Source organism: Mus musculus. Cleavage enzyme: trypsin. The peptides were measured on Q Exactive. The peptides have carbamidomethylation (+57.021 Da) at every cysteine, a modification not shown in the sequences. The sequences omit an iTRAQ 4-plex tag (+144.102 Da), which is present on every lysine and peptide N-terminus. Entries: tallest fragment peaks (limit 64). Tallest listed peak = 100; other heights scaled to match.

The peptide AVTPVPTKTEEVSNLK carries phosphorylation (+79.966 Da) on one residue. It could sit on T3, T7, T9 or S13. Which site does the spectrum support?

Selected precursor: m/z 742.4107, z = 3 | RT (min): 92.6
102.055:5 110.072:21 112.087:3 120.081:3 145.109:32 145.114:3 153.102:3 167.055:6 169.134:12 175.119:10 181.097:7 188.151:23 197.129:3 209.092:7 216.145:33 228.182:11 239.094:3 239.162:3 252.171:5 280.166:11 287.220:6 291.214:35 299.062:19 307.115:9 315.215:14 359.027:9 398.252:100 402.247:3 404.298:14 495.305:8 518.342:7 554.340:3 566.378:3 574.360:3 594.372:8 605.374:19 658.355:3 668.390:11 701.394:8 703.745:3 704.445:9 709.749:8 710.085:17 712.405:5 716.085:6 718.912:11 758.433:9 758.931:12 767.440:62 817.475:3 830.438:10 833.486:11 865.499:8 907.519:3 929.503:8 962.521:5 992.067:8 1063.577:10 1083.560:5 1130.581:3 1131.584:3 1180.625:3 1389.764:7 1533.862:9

The site turns out to be T3: AVT(ph)PVPTKTEEVSNLK. On the basis of y10^2 at 718.912, y11^2 at 767.440 and y11 at 1533.862, the site that fits is T3, not T7. A modification at T3 accounts for y9^2 at 668.390, y10^2 at 718.912 and y11^2 at 767.440, whereas one at T9 does not. What is seen for y4 at 605.374, y9^2 at 668.390 and y11^2 at 767.440 fits T3 and does not fit S13.

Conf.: 99%
Annotation: 291.214 (y1) | 404.298 (y2) | 518.342 (y3) | 605.374 (y4) | 704.445 (y5) | 833.486 (y6) | 962.521 (y7) | 1063.577 (y8) | 668.390 (y9^2) | 718.912 (y10^2) | 1533.862 (y11) | 767.440 (y11^2) | 865.499 (y13^2) | 216.145 (b1) | 315.215 (b2) | 758.433 (y11-18^2) | 758.931 (y11-17^2) | 398.252 (b3-98) | 495.305 (b4-98) | 594.372 (b5-98) | 712.405 (b11-98^2) | 188.151 (a1) | 287.220 (a2) | 709.749 (precursor-98^3) | 169.134 (internal PV-28) | 197.129 (internal PV) | 701.394 (internal PTKTE) | 830.438 (internal PTKTEE) | 102.055 (imm(E)) | 145.109 (intact tag) | 710.085 (precursor-98^3 13C)